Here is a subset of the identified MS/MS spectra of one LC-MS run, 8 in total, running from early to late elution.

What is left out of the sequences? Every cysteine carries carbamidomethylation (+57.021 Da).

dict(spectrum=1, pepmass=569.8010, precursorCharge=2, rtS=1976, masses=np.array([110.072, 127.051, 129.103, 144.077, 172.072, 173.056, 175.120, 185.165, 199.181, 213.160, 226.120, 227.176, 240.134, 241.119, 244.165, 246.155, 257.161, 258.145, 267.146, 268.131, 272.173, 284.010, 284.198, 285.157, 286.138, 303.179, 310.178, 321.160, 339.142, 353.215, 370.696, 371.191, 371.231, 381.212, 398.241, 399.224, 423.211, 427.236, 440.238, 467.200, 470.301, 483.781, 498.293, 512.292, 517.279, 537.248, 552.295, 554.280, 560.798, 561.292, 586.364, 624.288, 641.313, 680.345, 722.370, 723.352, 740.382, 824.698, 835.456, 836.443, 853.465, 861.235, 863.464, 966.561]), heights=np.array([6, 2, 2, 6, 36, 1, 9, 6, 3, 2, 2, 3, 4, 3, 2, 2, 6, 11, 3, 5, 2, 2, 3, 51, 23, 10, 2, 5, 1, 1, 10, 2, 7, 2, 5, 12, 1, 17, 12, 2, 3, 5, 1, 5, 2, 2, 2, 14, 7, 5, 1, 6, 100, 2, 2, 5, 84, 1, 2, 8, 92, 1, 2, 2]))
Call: N[+0.9840]GILVSNHGAR
Assignment confidence: probable, 85%
Other candidates: another sequence or form (unlikely, 15%)
Peaks accounted for: 641.313 = y6 | 853.465 = y8 | 740.382 = y7 | 286.138 = b3 | 427.236 = y8++ | 554.280 = y5 | 440.238 = y4 | 399.224 = b4 | 258.145 = a3 | 303.179 = y3 | 370.696 = y7++ | 175.120 = y1 | 836.443 = y8-NH3 | 560.798 = precursor-H2O++ | 371.231 = a4 | 185.165 = LV-CO internal | 624.288 = y6-NH3 | 110.072 = Imm-H | 483.781 = y9++ | 512.292 = y10++ | 723.352 = y7-NH3 | 561.292 = precursor-NH3++ | 321.160 = y6++ | 268.131 = b3-H2O | 199.181 = IL-CO internal | 227.176 = IL internal | 284.198 = GIL internal | 470.301 = a5 | 835.456 = y8-H2O | 722.370 = y7-H2O | 966.561 = y9 | 381.212 = b4-H2O | 213.160 = LV internal | 246.155 = y2 | 537.248 = y5-NH3 | 173.056 = b2 | 498.293 = b5 | 339.142 = SNH internal | 423.211 = y4-NH3

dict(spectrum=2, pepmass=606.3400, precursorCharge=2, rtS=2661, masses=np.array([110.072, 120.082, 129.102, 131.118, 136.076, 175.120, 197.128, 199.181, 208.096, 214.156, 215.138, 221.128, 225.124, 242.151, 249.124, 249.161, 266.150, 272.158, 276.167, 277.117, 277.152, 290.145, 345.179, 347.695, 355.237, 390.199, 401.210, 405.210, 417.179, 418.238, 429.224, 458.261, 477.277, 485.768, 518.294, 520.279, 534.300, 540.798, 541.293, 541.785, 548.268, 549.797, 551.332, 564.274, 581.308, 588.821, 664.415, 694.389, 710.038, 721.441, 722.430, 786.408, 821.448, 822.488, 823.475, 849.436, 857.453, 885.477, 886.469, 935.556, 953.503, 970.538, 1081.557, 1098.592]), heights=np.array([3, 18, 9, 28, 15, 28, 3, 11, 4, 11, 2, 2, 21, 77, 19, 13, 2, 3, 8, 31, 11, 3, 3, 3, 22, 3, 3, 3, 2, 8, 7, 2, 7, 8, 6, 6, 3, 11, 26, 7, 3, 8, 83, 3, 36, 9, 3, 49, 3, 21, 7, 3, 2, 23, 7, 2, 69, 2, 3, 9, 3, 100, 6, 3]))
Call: LQLYIYKDR
Assignment confidence: probable, 90%
Peaks accounted for: 970.538 = y7 | 242.151 = b2 | 857.453 = y6 | 694.389 = y5 | 581.308 = y4 | 175.120 = y1 | 541.293 = y8-NH3++ | 355.237 = b3 | 225.124 = b2-NH3 | 136.076 = Imm-Y | 249.161 = LY-CO internal | 540.798 = y8-H2O++ | 214.156 = a2 | 277.152 = LY internal | 485.768 = y7++ | 418.238 = y3 | 549.797 = y8++ | 429.224 = y6++ | 1081.557 = y8-NH3 | 518.294 = b4 | 520.279 = IYKD internal | 401.210 = y3-NH3 | 1098.592 = y8 | 405.210 = QLY internal | 290.145 = y2 | 564.274 = y4-NH3 | 347.695 = y5++ | 953.503 = y7-NH3

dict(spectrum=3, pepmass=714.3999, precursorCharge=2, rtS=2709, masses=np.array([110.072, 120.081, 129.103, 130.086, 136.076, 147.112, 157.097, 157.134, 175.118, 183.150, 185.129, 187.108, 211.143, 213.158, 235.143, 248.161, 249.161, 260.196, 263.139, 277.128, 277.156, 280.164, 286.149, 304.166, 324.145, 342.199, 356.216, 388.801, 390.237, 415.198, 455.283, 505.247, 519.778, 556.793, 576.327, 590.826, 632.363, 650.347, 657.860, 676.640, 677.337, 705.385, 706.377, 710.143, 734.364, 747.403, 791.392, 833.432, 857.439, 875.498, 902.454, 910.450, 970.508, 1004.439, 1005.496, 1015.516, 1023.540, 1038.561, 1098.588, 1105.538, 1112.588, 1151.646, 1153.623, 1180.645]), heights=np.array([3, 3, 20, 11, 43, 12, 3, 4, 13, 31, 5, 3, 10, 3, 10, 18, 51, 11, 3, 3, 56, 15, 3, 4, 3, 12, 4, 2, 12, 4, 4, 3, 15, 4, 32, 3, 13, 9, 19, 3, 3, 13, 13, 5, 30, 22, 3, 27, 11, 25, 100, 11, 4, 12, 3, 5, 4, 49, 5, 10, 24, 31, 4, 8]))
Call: LYIYKDREVTK
Assignment confidence: confident, 99%
Peaks accounted for: 277.156 = b2 | 249.161 = a2 | 1038.561 = y8 | 136.076 = Imm-Y | 576.327 = y9++ | 1151.646 = y9 | 875.498 = y7 | 747.403 = y6 | 129.103 = y1-H2O | 657.860 = y10++ | 248.161 = y2 | 519.778 = y8++ | 147.112 = y1 | 390.237 = b3 | 130.086 = y1-NH3 | 1180.645 = b9 | 590.826 = b9++

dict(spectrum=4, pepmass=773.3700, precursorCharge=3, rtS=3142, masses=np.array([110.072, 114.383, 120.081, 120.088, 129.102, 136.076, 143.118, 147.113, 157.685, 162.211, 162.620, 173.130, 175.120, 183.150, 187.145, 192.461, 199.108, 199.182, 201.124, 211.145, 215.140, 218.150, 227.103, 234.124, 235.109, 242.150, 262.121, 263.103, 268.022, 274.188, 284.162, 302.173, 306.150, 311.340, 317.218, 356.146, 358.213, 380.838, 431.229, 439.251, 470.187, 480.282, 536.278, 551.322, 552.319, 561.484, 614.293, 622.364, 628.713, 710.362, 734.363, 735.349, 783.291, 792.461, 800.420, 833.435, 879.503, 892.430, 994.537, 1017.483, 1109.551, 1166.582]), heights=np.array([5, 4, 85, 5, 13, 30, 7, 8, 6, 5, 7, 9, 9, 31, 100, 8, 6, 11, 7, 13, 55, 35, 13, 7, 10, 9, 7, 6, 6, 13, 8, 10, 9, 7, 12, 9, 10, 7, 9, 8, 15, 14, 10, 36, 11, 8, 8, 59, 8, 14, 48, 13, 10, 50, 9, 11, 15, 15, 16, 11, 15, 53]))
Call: TLSFSPEENFGDDSGLAAYVAK
Assignment confidence: confident, 99%
Peaks accounted for: 187.145 = a2 | 120.081 = Imm-F | 622.364 = y6 | 215.140 = b2 | 1166.582 = y12 | 792.461 = y8 | 551.322 = y5 | 218.150 = y2 | 136.076 = Imm-Y | 994.537 = y10 | 879.503 = y9 | 1109.551 = y11 | 470.187 = PEEN internal | 480.282 = y4 | 129.102 = y1-H2O | 227.103 = PE internal | 317.218 = y3 | 536.278 = b5 | 302.173 = b3 | 235.109 = SF internal | 356.146 = PEE internal | 431.229 = b4-H2O | 242.150 = GLA internal | 147.113 = y1 | 284.162 = b3-H2O | 201.124 = y2-NH3 | 262.121 = NF internal | 234.124 = NF-CO internal | 199.108 = PE-CO internal

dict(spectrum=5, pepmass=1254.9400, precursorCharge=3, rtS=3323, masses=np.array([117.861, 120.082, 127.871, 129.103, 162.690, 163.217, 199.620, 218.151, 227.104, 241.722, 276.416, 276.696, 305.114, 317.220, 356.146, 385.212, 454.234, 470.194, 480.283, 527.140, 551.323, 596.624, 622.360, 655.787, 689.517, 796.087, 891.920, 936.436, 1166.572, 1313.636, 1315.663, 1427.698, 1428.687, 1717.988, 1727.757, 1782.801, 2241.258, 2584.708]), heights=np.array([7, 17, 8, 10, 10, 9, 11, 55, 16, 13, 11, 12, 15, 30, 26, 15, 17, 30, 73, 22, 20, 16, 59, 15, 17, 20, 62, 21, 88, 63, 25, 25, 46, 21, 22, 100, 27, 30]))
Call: PPQLRM[+15.9949]KNFETSTLSFSPEENFGDDSGLAAYVAK
Assignment confidence: probable, 90%
Peaks accounted for: 1782.801 = y17 | 1166.572 = y12 | 480.283 = y4 | 1313.636 = y13 | 891.920 = y17++ | 622.360 = y6 | 218.151 = y2 | 1428.687 = b12-NH3 | 317.220 = y3 | 356.146 = PEE internal | 1427.698 = y14 | 551.323 = y5 | 120.082 = Imm-F | 227.104 = PE internal | 129.103 = y1-H2O

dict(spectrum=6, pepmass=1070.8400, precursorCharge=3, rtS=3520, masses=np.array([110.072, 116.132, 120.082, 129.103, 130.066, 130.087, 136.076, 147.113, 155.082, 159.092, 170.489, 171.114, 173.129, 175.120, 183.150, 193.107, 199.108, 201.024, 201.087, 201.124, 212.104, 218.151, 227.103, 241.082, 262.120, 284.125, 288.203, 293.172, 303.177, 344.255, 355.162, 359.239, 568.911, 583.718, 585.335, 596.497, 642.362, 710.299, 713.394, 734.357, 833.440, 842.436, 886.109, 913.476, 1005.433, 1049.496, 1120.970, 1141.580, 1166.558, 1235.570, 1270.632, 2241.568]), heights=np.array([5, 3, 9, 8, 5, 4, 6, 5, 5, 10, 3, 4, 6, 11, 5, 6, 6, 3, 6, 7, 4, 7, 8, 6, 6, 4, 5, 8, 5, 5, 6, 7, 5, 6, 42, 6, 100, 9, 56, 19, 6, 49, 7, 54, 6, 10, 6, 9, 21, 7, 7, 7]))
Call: [+42.0106]-CQSLGTGMMLSSWATSSIEEVAEAGPEALR
Assignment confidence: probable, 90%
Peaks accounted for: 642.362 = y6 | 713.394 = y7 | 913.476 = y9 | 842.436 = y8 | 585.335 = y5 | 175.120 = y1 | 159.092 = Imm-W | 1141.580 = y11 | 227.103 = PE internal | 293.172 = y5++ | 1270.632 = y12 | 201.124 = SL internal | 359.239 = y3 | 173.129 = SL-CO internal | 199.108 = PE-CO internal | 201.087 = AE internal | 355.162 = EAGP internal | 155.082 = GP internal | 288.203 = y2 | 284.125 = GPE internal | 171.114 = LG internal

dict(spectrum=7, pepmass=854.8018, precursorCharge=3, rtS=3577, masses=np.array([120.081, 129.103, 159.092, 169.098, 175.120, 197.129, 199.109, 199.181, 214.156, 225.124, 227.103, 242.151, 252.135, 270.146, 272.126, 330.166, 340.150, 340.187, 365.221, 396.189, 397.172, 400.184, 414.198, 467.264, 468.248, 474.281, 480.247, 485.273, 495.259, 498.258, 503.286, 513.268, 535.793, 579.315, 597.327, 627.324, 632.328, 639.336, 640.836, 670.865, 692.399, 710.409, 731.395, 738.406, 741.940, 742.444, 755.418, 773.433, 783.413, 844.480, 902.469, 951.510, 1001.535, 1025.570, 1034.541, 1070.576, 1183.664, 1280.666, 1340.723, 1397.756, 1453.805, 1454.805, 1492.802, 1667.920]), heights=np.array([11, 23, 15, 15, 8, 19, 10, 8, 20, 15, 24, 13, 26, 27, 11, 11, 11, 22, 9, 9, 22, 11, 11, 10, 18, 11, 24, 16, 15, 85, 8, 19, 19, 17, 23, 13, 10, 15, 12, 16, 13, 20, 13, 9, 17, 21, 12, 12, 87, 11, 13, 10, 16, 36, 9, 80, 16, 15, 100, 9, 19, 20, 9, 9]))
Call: [+43.0058]-ARQLDGVPATIDVLPEIVEAVEGK
Assignment confidence: probable, 90%
Peaks accounted for: 783.413 = b7 | 498.258 = PATID internal | 1070.576 = y10 | 270.146 = PAT internal | 252.135 = PAT-H2O internal | 597.327 = PATIDV internal | 129.103 = y1-H2O | 340.187 = LPE internal | 535.793 = y10++ | 485.273 = y5-H2O | 1183.664 = y11 | 1280.666 = b12 | 639.336 = PEIVEA internal | 627.324 = b5 | 731.395 = y7 | 755.418 = a7 | 640.836 = b12++ | 844.480 = y8 | 414.198 = QLDG internal | 330.166 = TID internal | 272.126 = DGV internal | 632.328 = y6 | 951.510 = b9 | 738.406 = b14-NH3++ | 1034.541 = b10-H2O | 1397.756 = y13 | 503.286 = y5

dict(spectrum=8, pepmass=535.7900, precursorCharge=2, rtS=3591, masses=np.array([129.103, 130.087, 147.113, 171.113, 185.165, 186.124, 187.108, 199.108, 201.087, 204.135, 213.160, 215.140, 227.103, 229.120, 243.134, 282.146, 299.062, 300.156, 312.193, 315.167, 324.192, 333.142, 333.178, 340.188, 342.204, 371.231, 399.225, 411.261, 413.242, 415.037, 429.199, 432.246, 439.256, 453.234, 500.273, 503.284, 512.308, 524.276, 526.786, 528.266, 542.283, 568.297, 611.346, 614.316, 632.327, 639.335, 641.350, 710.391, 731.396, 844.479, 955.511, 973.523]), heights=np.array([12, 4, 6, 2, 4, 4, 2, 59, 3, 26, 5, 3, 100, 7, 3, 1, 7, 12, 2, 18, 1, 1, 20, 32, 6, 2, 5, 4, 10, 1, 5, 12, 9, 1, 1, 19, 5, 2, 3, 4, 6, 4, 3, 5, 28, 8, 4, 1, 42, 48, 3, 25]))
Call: PEIVEAVEGK
Assignment confidence: confident, 99%
Peaks accounted for: 227.103 = b2 | 199.108 = a2 | 844.479 = y8 | 731.396 = y7 | 340.188 = b3 | 632.327 = y6 | 204.135 = y2 | 973.523 = y9 | 333.178 = y3 | 503.284 = y5 | 315.167 = y3-H2O | 300.156 = VEA internal | 129.103 = y1-H2O | 432.246 = y4 | 413.242 = IVEA internal | 439.256 = b4 | 639.335 = b6 | 229.120 = VE internal | 342.204 = EIV internal | 147.113 = y1 | 399.225 = VEAV internal | 614.316 = y6-H2O | 429.199 = EAVE internal | 213.160 = IV internal | 568.297 = b5 | 130.087 = y1-NH3 | 186.124 = y2-H2O | 411.261 = a4 | 185.165 = IV-CO internal | 243.134 = EI internal | 955.511 = y9-H2O | 611.346 = a6 | 215.140 = EI-CO internal | 526.786 = precursor-H2O++ | 201.087 = EA internal | 187.108 = y2-NH3 | 171.113 = AV internal | 312.193 = a3 | 324.192 = EIV-H2O internal | 282.146 = VEA-H2O internal

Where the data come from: Species sampled: Homo sapiens. Dissociation method: HCD.